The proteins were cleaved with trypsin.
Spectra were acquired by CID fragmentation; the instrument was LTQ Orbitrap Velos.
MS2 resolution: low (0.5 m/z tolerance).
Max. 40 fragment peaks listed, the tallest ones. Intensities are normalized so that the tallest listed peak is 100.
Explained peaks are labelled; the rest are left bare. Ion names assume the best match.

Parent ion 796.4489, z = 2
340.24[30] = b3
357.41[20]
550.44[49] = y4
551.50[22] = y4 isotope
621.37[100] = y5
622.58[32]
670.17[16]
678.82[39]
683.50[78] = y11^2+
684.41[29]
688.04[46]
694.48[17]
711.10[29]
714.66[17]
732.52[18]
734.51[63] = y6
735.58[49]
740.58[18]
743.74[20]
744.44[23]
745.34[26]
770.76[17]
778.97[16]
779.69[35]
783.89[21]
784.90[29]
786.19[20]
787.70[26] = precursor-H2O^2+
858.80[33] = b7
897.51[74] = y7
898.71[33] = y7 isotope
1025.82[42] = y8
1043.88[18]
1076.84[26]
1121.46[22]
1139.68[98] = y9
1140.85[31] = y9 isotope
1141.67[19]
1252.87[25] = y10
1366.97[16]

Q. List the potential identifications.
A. IILINQYIAEM(+15.99)VR
Conf.: 0.99